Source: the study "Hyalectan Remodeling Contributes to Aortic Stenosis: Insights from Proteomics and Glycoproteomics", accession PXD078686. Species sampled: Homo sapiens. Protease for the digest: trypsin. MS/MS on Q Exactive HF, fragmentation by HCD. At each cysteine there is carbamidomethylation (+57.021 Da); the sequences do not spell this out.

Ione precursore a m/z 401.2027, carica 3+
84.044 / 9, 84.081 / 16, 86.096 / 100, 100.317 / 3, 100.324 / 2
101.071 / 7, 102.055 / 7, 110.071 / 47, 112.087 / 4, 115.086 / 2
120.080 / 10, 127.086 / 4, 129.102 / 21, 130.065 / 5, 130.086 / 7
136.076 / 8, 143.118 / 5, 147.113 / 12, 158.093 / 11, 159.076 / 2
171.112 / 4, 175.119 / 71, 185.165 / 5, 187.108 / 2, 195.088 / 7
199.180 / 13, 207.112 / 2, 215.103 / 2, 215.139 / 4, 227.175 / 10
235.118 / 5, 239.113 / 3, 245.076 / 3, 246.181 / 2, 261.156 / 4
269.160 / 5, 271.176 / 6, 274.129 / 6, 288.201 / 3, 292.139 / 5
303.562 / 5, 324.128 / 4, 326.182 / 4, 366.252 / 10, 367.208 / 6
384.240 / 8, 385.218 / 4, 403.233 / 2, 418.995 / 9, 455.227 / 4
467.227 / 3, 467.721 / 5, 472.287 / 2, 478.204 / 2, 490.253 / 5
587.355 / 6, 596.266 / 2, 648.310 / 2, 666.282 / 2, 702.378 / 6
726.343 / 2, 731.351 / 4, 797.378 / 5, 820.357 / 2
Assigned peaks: y2 +HL at 269.160; y3 +G at 326.182; y4 +E at 455.227; y7 +GDV at 726.343; y8 +A at 797.378; y9++ +H at 467.721; b2 +LG at 171.112; b7 at 648.310; b10++ +VEG at 467.227; a2 at 143.118; int. GPH at 292.139; int. EGH at 324.128; int. PHAGD at 478.204; immonium E-H2O at 84.044; immonium L/I at 86.096; immonium E at 102.055; immonium H at 110.071
Interpretation: LGPHAGDVEGHL
ID confidence: highly likely
Modifications: none | Elemental formula: C52H80N16O17 | Monoisotopic mass: 1200.5887 Da | Backbone bonds with an ion: 8 of 11 | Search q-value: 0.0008 | Source protein: Apolipoprotein A-IV (APOA4, P06727) | Position in protein: 329-340 | Neutral mass: 1200.586 Da